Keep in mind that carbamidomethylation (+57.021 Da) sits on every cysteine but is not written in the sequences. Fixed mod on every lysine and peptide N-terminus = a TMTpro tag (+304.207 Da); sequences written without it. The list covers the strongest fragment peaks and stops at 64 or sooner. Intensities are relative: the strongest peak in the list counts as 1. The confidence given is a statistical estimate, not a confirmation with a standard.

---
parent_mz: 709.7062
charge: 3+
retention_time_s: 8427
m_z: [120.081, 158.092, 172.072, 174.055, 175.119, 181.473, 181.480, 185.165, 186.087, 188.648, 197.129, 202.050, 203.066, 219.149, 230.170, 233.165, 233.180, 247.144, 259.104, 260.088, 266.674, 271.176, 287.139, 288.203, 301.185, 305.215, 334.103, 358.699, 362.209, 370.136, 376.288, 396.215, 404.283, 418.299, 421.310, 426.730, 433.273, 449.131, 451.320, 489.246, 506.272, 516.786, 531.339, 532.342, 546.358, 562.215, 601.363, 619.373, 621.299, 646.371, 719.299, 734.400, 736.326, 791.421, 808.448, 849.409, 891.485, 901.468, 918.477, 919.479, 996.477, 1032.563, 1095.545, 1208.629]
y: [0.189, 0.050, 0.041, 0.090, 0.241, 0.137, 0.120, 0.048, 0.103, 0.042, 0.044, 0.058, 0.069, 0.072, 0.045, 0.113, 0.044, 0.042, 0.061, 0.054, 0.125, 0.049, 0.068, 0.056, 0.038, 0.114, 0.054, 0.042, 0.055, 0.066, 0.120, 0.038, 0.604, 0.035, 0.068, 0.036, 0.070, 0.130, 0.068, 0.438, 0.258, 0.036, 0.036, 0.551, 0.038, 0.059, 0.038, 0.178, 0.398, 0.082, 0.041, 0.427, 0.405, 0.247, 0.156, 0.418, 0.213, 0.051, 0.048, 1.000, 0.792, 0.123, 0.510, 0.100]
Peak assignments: 120.081 = imm F | 158.092 = y1-NH3 | 175.119 = y1 | 186.087 = internal-GQ | 203.066 = internal-SD | 219.149 = internal-VF-CO | 247.144 = internal-VF | 260.088 = internal-SDG | 271.176 = y2-NH3 | 288.203 = y2 | 305.215 = intact tag | 334.103 = internal-DW(diox) | 376.288 = a1 | 404.283 = b1 | 449.131 = internal-DDW(diox) | 489.246 = y3-NH3 | 506.272 = y3 | 532.342 = b2 | 562.215 = internal-IDDW(diox) | 601.363 = b3-H2O | 619.373 = b3 | 621.299 = y4 | 719.299 = y5-NH3 | 734.400 = b4 | 736.326 = y5 | 791.421 = b5 | 849.409 = y6 | 891.485 = a6 | 901.468 = b6-H2O | 919.479 = b6 | 996.477 = y7 | 1032.563 = b7 | 1095.545 = y8 | 1208.629 = y9
Putative peptide: VQSDGQIVFIDDW(diox)IR
Estimated confidence: 0.90
Next best: none in contention
Monoisotopic mass: 2126.0969 Da
Mass error: -0.0 ppm
Bond coverage: 14 of 14
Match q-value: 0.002
Protein: ATP-dependent RNA helicase A (Dhx9, O70133)
Residues: 1077-1091
Stretches of unproven order: none

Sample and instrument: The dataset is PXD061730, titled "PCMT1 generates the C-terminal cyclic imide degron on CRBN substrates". The study's record names Homo sapiens and Mus musculus. Protease for the digest: trypsin. Recorded with HCD fragmentation (instrument: Orbitrap Eclipse).